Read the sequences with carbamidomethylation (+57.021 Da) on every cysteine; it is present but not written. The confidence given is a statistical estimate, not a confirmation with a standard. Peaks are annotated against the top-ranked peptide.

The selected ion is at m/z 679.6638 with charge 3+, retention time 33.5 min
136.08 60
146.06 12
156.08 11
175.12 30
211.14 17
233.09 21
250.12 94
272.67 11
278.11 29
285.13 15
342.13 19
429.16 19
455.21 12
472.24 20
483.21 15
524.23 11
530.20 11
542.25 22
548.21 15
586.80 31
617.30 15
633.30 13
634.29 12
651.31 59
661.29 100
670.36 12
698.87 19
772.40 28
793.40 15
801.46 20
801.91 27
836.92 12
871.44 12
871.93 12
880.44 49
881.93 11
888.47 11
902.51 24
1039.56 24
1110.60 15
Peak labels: y1 = 175.12, y7 = 801.46, y8 = 902.51, y9 = 1039.56, y10 = 1110.60, y12++ = 670.36, y13++ = 698.87, y14++ = 772.40, y15++ = 836.92, y16++ = 880.44, b2 = 278.11, y16-H2O++ = 871.44, y16-NH3++ = 871.93, a2 = 250.12, imm(Y) = 136.08
What it could be:
  NYSEFGTQAHTGQLQSIR [near certain, 99%]
Modifications: none
Calculated monoisotopic mass: 2035.9712 Da
Bond coverage: 10 of 17
Species: Bos taurus
Precursor neutral mass: 2035.970 Da
Stretches of unproven order: N1-Y2, T7-Q8, G12-I17

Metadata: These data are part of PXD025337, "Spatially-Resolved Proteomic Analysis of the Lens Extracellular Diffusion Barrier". This one is from Bos taurus. Experimental condition: material: lens cortex (laser capture microdissected). Digestion was done with trypsin. Peptides were fragmented with HCD and the spectra were recorded on Q Exactive Plus.